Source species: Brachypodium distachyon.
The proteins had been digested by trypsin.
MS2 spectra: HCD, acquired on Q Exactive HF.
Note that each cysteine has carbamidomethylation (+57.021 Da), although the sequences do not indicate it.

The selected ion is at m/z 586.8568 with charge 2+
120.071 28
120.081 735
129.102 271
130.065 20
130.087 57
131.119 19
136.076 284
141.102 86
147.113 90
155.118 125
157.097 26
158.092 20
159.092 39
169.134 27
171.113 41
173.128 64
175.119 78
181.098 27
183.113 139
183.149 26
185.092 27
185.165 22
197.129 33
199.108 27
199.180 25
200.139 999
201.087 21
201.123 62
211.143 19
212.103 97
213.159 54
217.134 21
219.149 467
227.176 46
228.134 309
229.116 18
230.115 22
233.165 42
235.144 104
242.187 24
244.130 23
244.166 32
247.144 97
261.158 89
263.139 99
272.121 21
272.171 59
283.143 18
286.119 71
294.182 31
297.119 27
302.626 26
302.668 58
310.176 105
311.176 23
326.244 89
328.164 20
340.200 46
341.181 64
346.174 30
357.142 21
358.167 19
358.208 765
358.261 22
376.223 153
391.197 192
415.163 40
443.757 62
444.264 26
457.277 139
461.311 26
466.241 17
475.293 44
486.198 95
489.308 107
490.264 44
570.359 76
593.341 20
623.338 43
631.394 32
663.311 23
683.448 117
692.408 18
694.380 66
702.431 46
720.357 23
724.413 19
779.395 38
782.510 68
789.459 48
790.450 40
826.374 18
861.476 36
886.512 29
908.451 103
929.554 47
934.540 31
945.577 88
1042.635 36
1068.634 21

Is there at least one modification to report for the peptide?
No, nothing to report.

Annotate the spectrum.
147.113 y1 | 261.158 y2 | 358.208 y3 | 457.277 y4 | 570.359 y5 | 683.448 y6 | 782.510 y7 | 945.577 y8 | 228.134 b2 | 391.197 b3 | 490.264 b4 | 129.102 y1-H2O | 130.087 y1-NH3 | 244.130 y2-NH3 | 340.200 y3-H2O | 341.181 y3-NH3 | 200.139 a2 | 326.244 internal VIL | 376.223 internal IYV | 489.308 internal IYVI | 136.076 immonium Y

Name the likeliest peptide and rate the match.
NIYVILVPNK (very high)

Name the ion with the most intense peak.
m/z 200.139 is assigned as a2, that is, the first 2 residues (NI), charge 1+, minus CO.